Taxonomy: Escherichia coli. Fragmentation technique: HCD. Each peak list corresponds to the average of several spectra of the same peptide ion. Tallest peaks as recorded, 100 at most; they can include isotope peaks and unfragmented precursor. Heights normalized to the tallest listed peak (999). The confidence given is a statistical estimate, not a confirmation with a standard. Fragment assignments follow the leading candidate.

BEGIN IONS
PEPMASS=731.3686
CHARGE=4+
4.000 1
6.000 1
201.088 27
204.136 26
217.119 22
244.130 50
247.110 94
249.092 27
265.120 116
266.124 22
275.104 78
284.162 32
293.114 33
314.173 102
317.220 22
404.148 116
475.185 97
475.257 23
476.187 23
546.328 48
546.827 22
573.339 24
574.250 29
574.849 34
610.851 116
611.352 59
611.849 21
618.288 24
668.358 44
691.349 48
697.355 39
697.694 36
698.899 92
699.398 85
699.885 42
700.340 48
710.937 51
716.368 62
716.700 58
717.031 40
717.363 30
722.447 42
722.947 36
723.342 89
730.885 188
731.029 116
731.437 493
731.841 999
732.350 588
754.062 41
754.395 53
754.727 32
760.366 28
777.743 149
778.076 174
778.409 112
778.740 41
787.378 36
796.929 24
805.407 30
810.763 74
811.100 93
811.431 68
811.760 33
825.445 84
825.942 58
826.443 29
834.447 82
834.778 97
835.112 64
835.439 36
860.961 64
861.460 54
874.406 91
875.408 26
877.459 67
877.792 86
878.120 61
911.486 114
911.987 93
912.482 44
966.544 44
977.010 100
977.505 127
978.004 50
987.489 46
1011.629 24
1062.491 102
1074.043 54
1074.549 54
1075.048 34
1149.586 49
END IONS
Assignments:
546.328	y9^2
610.851	y10^2
668.358	y11^2
796.929	y14^2
825.445	y15^2
860.961	y16^2
911.486	y17^2
977.010	y18^2
697.355	y19^3
1074.043	y20^2
716.368	y20^3
754.062	y21^3
777.743	y22^3
810.763	y23^3
834.447	y24^3
877.459	y25^3
293.114	b2
275.104	b2-H2O
404.148	b3-H2O
475.185	b4-H2O
574.250	b5-H2O
265.120	a2
201.088	internal EA
266.124	a2 M+1
476.187	b4-H2O M+1
546.827	y9^2 M+1
611.352	y10^2 M+1
611.849	y10^2 M+2
697.694	y19^3 M+1
716.700	y20^3 M+1
717.031	y20^3 M+2
717.363	y20^3 M+3
754.395	y21^3 M+1
754.727	y21^3 M+2
778.076	y22^3 M+1
778.409	y22^3 M+2
778.740	y22^3 M+3
811.100	y23^3 M+1
811.431	y23^3 M+2
811.760	y23^3 M+3
825.942	y15^2 M+1
826.443	y15^2 M+2
834.778	y24^3 M+1
835.112	y24^3 M+2
835.439	y24^3 M+3
861.460	y16^2 M+1
877.792	y25^3 M+1
878.120	y25^3 M+2
911.987	y17^2 M+1
912.482	y17^2 M+2
977.505	y18^2 M+1
978.004	y18^2 M+2
1074.549	y20^2 M+1
1075.048	y20^2 M+2
Sequence: EYEAVAIGHMTAGGTVDEPISRHPTKR (0.99)
Share of listed intensity explained: 47%; Bond coverage: 15 of 26